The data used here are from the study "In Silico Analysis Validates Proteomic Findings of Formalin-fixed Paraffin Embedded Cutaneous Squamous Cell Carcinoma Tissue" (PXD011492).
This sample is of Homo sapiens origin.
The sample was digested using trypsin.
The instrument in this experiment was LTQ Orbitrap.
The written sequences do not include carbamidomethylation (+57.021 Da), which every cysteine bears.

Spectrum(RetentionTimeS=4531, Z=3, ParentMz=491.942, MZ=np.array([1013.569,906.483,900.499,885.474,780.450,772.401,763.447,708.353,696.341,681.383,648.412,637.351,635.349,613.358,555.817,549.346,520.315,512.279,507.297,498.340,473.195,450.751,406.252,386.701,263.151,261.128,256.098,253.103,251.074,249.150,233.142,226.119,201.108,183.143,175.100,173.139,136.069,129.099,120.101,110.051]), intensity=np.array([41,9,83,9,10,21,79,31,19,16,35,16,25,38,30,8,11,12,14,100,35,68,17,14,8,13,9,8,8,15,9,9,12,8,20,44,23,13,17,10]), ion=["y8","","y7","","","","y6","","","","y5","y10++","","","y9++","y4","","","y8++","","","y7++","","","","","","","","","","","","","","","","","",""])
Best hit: SIYPLHDVFVRK
Confidence: firm
Elemental formula: C70H108N18O17; Calculated mass: 1472.8140 Da; Share of listed intensity explained: 39%; From protein: Small ribosomal subunit protein eS1 (RPS3A, P61247); Position in protein: 203-214; Peptide ends: one end was not made by the enzyme